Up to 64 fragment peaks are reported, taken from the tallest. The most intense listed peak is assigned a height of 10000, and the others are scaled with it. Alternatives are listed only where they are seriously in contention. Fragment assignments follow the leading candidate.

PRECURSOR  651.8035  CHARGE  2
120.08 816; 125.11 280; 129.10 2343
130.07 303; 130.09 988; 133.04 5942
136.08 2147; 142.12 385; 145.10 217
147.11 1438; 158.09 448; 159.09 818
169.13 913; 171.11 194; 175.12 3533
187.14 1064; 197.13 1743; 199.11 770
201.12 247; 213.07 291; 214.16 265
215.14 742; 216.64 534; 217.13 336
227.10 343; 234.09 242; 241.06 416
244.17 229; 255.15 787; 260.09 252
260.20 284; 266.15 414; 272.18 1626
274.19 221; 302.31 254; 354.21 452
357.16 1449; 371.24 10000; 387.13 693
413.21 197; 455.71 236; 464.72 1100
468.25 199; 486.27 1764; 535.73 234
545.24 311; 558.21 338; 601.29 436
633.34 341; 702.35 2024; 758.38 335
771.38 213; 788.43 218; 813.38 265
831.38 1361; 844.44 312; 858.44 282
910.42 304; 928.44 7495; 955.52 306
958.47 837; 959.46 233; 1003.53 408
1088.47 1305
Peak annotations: 133.04: Imm-C(cam); 158.09: y1-NH3; 175.12: y1; 187.14: a2; 197.13: b2-H2O; 199.11: int PE-CO; 215.14: b2; 227.10: int PE; 274.19: y2; 354.21: y3-NH3; 357.16: b3-H2O; 371.24: y3; 387.13: int C[+57.0215]PE; 455.71: y8-H2O(2+); 464.72: y8(2+); 468.25: y4-H2O; 486.27: y4; 535.73: y9-H2O(2+); 558.21: int PETDD; 601.29: y5; 702.35: y6; 813.38: y7-H2O; 831.38: y7; 910.42: y8-H2O; 928.44: y8; 1088.47: y9
Peptide: LTC[+57.0215]PETDDPVR 0.99
Bonds covered: 9 of 10; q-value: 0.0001; Protein match: Serine peptidase inhibitor, Kazal type 5 (Spink5, Q148R4); Residues: 878-888; Protein's organism: Mus musculus

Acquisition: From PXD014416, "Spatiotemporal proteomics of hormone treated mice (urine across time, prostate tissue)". Taxon: Mus musculus. Recorded for this sample: material: prostate; treatment: untreated; time: 8 weeks. Protease: trypsin. Acquisition details: instrument Q Exactive, fragmentation HCD.